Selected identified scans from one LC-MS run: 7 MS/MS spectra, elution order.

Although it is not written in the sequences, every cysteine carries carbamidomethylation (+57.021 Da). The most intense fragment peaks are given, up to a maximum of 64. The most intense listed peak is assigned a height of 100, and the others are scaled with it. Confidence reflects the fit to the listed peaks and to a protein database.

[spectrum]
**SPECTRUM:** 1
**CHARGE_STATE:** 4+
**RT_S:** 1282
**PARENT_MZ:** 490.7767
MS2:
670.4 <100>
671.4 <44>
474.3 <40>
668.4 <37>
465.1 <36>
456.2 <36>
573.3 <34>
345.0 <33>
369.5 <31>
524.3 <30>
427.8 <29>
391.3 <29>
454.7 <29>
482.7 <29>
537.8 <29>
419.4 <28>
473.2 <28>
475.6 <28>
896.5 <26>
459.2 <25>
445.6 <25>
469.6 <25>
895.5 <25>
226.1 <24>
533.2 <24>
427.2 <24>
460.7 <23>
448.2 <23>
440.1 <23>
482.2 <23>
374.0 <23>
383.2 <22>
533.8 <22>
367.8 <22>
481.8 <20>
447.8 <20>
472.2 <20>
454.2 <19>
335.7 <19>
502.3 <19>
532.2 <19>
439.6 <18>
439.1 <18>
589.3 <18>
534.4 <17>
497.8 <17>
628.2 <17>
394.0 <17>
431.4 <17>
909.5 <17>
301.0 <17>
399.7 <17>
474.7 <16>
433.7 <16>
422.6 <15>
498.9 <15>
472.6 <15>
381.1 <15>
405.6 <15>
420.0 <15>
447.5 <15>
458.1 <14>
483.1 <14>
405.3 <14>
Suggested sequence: AGSKRPAPAQTPQPAKAQR
How sure: 99%
Share of listed intensity explained: 19%; Order not fixed by the main ion series: A1-A7, P8-Q10, P12-Q13, K16-R19
Ions assigned: b10(2+) 482.7; y4 502.3; y5 573.3; b7 668.4; y6 670.4; y6 isotope 671.4; y8 895.5

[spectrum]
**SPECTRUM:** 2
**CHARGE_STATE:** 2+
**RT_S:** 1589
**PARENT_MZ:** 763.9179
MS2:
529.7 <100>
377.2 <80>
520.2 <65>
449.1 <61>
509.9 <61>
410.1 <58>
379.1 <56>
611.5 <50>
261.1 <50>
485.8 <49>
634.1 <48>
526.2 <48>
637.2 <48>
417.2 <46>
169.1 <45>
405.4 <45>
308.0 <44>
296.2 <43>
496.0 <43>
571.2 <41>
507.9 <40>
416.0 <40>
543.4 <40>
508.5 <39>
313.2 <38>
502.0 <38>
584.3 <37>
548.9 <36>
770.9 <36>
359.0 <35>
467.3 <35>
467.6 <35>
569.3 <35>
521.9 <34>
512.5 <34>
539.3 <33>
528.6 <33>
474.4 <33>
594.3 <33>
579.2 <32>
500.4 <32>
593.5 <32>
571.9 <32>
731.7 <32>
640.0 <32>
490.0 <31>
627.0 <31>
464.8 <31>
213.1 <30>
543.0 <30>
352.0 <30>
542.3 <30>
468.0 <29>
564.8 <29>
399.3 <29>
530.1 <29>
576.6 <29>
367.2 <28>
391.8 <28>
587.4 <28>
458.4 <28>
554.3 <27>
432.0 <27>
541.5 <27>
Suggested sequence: QLAAATAGGGGAALGVGGK
How sure: 90%
Share of listed intensity explained: 9%; Order not fixed by the main ion series: Q1-A3, A4-A13, G15-V16, G17-K19
Ions assigned: y3 261.1; b3 313.2; b4-NH3 367.2; y5-H2O 399.3; y5 417.2; y6 530.1

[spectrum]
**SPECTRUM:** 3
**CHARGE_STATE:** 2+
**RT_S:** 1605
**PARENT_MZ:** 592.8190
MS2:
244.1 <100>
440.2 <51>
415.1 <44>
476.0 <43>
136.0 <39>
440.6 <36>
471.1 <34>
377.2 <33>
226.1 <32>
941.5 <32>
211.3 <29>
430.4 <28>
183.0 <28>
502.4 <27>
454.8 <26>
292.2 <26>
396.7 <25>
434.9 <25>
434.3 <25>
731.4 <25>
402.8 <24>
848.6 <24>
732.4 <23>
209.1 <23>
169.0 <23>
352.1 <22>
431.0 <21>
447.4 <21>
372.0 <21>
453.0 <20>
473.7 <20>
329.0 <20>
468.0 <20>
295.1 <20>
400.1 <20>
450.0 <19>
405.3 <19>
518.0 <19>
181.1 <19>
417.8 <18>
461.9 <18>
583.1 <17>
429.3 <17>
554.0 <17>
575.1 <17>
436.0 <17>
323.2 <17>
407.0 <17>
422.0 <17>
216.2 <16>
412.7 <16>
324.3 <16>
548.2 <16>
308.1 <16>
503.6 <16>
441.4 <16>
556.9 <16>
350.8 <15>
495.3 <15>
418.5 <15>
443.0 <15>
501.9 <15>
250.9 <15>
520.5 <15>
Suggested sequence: ENPLYQPVPK
How sure: 90%
Share of listed intensity explained: 20%; Order not fixed by the main ion series: E1-L4, Y5-Q6, P7-K10
Ions assigned: imm. Y 136.0; b2-H2O or y2-H2O 226.1; b2 or y2 244.1; b3-H2O 323.2; y4 440.2; y6 731.4; y8 or b8 941.5

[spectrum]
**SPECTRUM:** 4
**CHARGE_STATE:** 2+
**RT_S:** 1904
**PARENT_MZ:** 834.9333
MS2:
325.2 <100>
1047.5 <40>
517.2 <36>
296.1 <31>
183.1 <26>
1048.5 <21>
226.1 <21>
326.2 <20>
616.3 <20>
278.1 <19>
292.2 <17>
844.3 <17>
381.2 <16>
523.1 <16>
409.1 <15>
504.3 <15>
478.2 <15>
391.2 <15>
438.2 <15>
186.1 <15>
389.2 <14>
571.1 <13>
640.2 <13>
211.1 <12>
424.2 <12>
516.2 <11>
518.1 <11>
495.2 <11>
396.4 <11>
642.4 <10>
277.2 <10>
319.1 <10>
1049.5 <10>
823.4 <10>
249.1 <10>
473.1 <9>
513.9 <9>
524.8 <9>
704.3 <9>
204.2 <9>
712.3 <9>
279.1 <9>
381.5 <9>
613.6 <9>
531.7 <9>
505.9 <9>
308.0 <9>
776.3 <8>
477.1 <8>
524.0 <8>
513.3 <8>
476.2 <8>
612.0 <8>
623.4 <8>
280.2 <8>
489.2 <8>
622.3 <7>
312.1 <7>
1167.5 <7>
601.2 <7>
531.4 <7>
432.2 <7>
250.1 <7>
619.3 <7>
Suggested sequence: [-17.0265]-QSPINVPQYQVLDGK
How sure: 99%
Share of listed intensity explained: 28%; Order not fixed by the main ion series: Q1-P3, P7-Q10, G14-K15
Ions assigned: y2-H2O 186.1; y2 204.2; b3-H2O 278.1; b3 296.1; y3 319.1; a4 381.2; b4-H2O 391.2; b4 409.1; y4 432.2; a5 495.2; y5-H2O 513.3; b5 523.1; y5 531.4; b6 622.3; y9 1047.5; y9 isotope 1048.5

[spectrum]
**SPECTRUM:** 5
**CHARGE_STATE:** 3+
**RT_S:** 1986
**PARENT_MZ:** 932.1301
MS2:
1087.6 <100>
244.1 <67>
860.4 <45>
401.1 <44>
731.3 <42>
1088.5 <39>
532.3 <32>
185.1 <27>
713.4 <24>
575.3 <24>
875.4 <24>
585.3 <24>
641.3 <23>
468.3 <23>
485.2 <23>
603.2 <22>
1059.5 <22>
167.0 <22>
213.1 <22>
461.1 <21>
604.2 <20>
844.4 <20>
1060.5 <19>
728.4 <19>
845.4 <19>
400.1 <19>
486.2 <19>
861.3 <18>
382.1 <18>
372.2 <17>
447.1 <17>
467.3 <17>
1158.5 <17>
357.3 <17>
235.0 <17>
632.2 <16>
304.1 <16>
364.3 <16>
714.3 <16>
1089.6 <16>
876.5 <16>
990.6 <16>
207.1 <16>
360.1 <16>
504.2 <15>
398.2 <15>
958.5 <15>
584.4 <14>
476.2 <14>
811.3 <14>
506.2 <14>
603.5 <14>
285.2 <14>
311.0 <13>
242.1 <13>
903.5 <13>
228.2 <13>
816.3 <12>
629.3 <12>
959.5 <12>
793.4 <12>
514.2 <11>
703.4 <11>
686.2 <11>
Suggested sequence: VKPGSSAPSFEAPSFSMPDFSGVQLPK
How sure: 99%
Share of listed intensity explained: 36%; Order not fixed by the main ion series: V1-K2, P3-G4, S5-S9, E11-A12, P13-P18, P26-K27
Ions assigned: b2 228.2; y2 244.1; y3 357.3; b4 382.1; y4-H2O 467.3; y4-NH3 468.3; y4 485.2; y5 584.4; y6 641.3; y7 728.4; b9-H2O 793.4; b9 811.3; y8 875.4; y8 isotope 876.5; b10 958.5; b10 isotope 959.5; y9 990.6; a11 1059.5; y10 or b11 1087.6; b12 1158.5

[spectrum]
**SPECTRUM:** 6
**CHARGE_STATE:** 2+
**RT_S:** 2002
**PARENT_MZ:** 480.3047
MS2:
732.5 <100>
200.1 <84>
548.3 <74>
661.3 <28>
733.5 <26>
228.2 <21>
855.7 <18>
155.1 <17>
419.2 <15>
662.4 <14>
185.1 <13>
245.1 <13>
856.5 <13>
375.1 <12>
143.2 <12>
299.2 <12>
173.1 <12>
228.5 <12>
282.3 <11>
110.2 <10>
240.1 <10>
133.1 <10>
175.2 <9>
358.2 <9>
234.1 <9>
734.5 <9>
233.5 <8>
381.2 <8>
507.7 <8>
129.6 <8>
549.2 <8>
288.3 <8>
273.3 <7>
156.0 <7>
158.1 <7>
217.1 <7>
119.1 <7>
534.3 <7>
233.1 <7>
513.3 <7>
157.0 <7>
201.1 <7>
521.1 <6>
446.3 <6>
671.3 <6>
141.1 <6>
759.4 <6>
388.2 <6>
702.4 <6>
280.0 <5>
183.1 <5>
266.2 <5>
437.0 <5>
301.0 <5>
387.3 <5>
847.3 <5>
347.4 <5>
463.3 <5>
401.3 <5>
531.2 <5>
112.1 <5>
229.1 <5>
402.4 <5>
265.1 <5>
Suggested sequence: NLAIIFLR
How sure: 95%
Share of listed intensity explained: 50%; Order not fixed by the main ion series: N1-L2, I5-F6
Ions assigned: y1-NH3 158.1; y1 175.2; a2 200.1; b2 228.2; b3-NH3 282.3; y2 288.3; b3 299.2; y4 548.3; y4 isotope 549.2; y5 661.3; y5 isotope 662.4; y6 732.5; y6 isotope 733.5

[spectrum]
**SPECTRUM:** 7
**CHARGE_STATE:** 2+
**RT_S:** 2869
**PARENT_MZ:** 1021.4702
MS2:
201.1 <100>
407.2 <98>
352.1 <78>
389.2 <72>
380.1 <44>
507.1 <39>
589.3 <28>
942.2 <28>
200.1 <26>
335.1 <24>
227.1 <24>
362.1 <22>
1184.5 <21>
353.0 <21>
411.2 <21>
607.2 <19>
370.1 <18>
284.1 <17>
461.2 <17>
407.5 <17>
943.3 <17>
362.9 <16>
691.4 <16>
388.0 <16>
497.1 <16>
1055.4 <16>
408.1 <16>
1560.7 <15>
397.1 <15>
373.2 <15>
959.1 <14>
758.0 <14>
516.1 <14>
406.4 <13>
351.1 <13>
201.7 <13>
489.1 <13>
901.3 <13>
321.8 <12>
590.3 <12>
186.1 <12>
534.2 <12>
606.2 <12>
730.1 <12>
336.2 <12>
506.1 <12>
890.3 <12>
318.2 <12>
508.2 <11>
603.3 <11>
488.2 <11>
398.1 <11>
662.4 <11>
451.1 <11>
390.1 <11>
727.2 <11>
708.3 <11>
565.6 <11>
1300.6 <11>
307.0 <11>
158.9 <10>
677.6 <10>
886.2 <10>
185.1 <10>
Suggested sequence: LAAPEGGFDELAYPEFCR
How sure: 90%
Share of listed intensity explained: 11%; Order not fixed by the main ion series: L1-A2, A3-D9, A12-Y13, P14-R18
Ions assigned: b2 185.1; y2 or b4-H2O 335.1; y5 708.3; y7 942.2; y7 isotope 943.3; y8 1055.4; y9 1184.5; b15 or y13 1560.7

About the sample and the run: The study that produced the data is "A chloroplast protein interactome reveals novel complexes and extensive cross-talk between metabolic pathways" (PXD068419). Species sampled: Chlamydomonas reinhardtii. Digested with trypsin. Source instrument: Orbitrap Fusion Lumos. Expect fragment mass errors of up to 0.5 m/z.